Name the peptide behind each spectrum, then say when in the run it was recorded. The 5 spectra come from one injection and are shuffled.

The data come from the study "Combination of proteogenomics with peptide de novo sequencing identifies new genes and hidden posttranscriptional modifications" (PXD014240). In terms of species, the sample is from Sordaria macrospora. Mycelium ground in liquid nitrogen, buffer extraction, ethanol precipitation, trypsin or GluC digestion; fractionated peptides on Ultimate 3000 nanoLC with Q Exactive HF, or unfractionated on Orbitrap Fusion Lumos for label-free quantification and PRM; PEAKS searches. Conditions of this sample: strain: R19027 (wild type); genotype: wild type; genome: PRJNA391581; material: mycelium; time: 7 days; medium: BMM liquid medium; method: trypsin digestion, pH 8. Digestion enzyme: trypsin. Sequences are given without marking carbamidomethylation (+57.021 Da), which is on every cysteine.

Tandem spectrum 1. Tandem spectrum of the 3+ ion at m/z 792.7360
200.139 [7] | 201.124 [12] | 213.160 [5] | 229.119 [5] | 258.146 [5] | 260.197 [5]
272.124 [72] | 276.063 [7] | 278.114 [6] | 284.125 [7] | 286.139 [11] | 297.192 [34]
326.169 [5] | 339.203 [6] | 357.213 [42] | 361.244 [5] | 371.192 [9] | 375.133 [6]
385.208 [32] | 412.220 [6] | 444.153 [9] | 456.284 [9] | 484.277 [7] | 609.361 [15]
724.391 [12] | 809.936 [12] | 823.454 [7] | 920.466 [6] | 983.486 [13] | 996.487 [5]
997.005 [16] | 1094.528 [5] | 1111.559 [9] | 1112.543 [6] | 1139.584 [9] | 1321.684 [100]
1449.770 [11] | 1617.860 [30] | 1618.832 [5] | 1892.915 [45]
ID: VGDIVCDPAKPIQCVDTFTLK (prob. 99%)
Interpreted peaks: 1321.684 [y11], 272.124 [b3], 1892.915 [y16], 357.213 [a4], 297.192 [PAK internal], 385.208 [b4], 1617.860 [y14], 609.361 [y5], 983.486 [y8], 201.124 [DI-CO internal], 724.391 [y6], 286.139 [GDI internal], 1449.770 [y12], 444.153 [CDPA internal], 456.284 [a5], 284.125 [DPA internal], 200.139 [AK internal], 276.063 [CD internal], 484.277 [b5], 823.454 [y7], 375.133 [VCD internal], 339.203 [PIQ internal], 412.220 [DPAK internal], 1094.528 [y9-NH3], 996.487 [y17 2+], 260.197 [y2], 229.119 [DI internal], 213.160 [IV internal], 361.244 [y3]
RT (min): 64.0

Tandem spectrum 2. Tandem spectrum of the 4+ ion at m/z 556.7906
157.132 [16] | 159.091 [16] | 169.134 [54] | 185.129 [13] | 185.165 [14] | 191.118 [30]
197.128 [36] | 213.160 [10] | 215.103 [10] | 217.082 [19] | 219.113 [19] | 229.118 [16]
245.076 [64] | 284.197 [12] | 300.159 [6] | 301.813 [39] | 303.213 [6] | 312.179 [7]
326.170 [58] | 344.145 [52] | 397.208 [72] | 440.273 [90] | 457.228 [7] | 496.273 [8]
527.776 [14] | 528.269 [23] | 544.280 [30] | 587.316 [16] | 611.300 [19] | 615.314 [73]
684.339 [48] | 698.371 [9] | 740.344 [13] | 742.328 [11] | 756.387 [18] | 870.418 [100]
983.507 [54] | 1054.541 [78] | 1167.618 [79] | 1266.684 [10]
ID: FAPVEAVDEVIALWEDHRK (prob. 99%)
Interpreted peaks: 870.418 [y6], 440.273 [y3], 1167.618 [y9], 1054.541 [y8], 615.314 [b6], 397.208 [APVE internal], 245.076 [DE internal], 326.170 [PVE internal], 169.134 [PV-CO internal], 983.507 [y7], 344.145 [VDE internal], 684.339 [y5], 197.128 [PV internal], 544.280 [b5], 191.118 [a2], 611.300 [PVEAVD internal], 219.113 [b2], 217.082 [DE-CO internal], 587.316 [a6], 229.118 [VE internal], 157.132 [IA-CO internal], 159.091 [imm. W], 185.165 [VI-CO internal], 527.776 [y8 2+], 185.129 [IA internal], 284.197 [VIA internal], 215.103 [VD internal], 213.160 [VI internal], 1266.684 [y10], 698.371 [y11 2+], 496.273 [PVEAV internal], 457.228 [DEVI internal], 303.213 [y2]
RT (min): 97.1

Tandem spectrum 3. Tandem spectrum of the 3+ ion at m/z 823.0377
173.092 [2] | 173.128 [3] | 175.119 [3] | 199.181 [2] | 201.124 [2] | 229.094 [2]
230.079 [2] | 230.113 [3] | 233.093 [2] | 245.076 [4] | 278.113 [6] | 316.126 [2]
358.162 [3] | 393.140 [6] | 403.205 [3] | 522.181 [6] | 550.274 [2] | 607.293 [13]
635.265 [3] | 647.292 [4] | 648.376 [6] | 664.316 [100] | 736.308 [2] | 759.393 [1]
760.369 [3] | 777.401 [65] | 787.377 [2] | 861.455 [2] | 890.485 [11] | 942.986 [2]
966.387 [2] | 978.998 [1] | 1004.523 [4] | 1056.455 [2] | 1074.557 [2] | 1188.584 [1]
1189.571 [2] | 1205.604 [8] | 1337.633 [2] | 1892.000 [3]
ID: YNDELTM(+15.99)TFMSNNLIGGFNNR (prob. 90%) or YNDELTMTFM(+15.99)SNNLIGGFNNR (prob. 5%)
The fragments leave the site open.
Interpreted peaks, assuming the first: 664.316 [y6], 777.401 [y7], 607.293 [y5], 890.485 [y8], 1205.604 [y11], 393.140 [b3], 278.113 [b2], 522.181 [b4], 647.292 [y6-NH3], 245.076 [DE internal], 1004.523 [y9], 635.265 [b5], 403.205 [y3], 175.119 [y1], 760.369 [y7-NH3], 358.162 [DEL internal], 230.079 [ND internal], 550.274 [y4], 316.126 [SNN internal], 966.387 [b8-H2O], 229.094 [NN internal], 736.308 [b6], 1188.584 [y11-NH3]
RT (min): 82.9

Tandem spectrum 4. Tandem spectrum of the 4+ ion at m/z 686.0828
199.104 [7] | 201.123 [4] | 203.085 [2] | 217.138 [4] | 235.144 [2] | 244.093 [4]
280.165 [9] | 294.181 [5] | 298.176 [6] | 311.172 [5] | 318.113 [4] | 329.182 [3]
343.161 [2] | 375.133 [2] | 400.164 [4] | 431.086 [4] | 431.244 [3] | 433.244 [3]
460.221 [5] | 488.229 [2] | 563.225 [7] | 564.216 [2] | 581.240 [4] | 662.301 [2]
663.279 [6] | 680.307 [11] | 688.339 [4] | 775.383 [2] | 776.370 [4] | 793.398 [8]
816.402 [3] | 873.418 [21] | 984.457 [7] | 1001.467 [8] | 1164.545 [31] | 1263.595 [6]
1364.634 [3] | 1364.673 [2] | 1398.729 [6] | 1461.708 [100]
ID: NAMTYVIMADGIPTVYQGQEQHFK (prob. 99%)
Interpreted peaks: 1461.708 [y12], 1164.545 [y9], 873.418 [y7], 680.307 [b6], 280.165 [PTV-H2O internal], 793.398 [b7], 1001.467 [y8], 984.457 [y8-NH3], 563.225 [b5-H2O], 663.279 [b6-NH3], 298.176 [PTV internal], 1263.595 [y10], 294.181 [y2], 244.093 [ADG internal], 581.240 [b5], 688.339 [y5], 776.370 [b7-NH3], 201.123 [TV internal], 318.113 [MAD internal], 400.164 [b4-H2O], 816.402 [y6], 431.244 [y3], 775.383 [y20 3+], 375.133 [MADG internal], 1364.673 [y11], 203.085 [AM internal], 662.301 [b6-H2O], 564.216 [b5-NH3]
RT (min): 73.1

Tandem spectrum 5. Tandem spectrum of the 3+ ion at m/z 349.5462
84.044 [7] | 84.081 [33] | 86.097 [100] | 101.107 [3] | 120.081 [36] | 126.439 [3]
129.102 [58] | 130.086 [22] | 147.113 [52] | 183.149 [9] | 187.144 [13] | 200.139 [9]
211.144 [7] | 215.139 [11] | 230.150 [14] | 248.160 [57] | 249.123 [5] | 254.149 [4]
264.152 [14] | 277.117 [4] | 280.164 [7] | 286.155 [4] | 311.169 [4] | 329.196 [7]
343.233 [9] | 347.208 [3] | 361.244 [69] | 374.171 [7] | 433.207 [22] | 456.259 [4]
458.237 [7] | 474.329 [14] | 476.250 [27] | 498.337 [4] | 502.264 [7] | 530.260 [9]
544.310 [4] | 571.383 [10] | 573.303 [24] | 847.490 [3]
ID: AKFEPLLTK (prob. 99%)
Interpreted peaks: 86.097 [imm. L/I], 361.244 [y3], 129.102 [y1-H2O], 248.160 [y2], 147.113 [y1], 120.081 [imm. F], 84.081 [imm. K-NH3], 476.250 [b4], 573.303 [b5], 130.086 [y1-NH3], 230.150 [y2-H2O], 474.329 [y4], 187.144 [LT-CO internal], 215.139 [LT internal], 571.383 [y5], 200.139 [b2], 183.149 [PL-CO internal], 343.233 [y3-H2O], 211.144 [PL internal], 84.044 [imm. E-H2O], 458.237 [b4-H2O], 374.171 [FEP internal], 329.196 [b3-H2O], 502.264 [KFEP internal], 249.123 [FE-CO internal], 277.117 [FE internal], 347.208 [b3], 101.107 [imm. K], 847.490 [y7]
RT (min): 26.9